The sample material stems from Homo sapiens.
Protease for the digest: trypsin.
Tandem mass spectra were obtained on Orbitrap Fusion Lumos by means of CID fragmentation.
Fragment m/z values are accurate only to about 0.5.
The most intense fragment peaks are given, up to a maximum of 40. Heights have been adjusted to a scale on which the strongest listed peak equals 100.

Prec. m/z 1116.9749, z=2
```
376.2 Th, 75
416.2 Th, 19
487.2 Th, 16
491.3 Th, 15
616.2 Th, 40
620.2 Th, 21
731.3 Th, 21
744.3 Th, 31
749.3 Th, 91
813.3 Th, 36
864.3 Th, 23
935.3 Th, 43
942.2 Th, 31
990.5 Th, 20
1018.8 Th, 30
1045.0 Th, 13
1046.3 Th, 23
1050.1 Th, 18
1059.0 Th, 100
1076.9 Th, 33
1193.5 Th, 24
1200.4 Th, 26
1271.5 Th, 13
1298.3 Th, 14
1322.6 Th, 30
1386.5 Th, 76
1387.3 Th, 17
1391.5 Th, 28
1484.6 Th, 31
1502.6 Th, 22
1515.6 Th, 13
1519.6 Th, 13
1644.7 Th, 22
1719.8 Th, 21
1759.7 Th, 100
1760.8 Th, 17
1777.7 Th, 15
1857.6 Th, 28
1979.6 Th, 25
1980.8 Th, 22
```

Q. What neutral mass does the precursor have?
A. It is 2231.935 Da, since (m/z − 1.00728) × 2 gives that value.

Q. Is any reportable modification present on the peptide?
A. Yes (a TMT 6/10/11-plex tag on the N-terminus, phosphorylation on S6 and a TMT 6/10/11-plex tag on K15).

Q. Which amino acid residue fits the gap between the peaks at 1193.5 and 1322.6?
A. The step is 129.1; glutamate (E) has residue mass 129.0 and matches it.

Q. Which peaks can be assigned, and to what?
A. 376.2: y1+ | 491.3: y2+ | 620.2: y3+ | 749.3: y4+ | 864.3: y5+ | 935.3: y6+ | 1193.5: y8+ | 1322.6: y9+ | 416.2: b2+ | 487.2: b3+ | 616.2: b4+ | 744.3: b5+ | 1298.3: b9+ | 1484.6: b11+ | 1857.6: b14+ | 731.3: y4-H2O+ | 1046.3: y7-H2O+ | 1391.5: y10-H3PO4+ | 1519.6: y11-H3PO4+ | 1719.8: y13-H3PO4+ | 813.3: b6-H3PO4+ | 942.2: b7-H3PO4+ | 1200.4: b9-H3PO4+ | 1271.5: b10-H3PO4+ | 1386.5: b11-H3PO4+ | 1515.6: b12-H3PO4+ | 1644.7: b13-H3PO4+ | 1759.7: b14-H3PO4+ | 1387.3: b11-H3PO4+ M+1 | 1760.8: b14-H3PO4+ M+1

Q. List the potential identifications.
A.
- (+229.16)-GEAEQS(+79.97)EEEADEEDK(+229.16) (confident)

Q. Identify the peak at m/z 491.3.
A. That's y2+ at m/z 491.3, in other words the last 2 residues (DK), charge 1+.

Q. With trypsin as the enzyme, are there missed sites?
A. None were missed.

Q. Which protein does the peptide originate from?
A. Microtubule-associated protein 1B (MAP1B, P46821), residues 1011 to 1025.

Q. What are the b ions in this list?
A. b2, b3, b4, b5, b9, b11 and b14.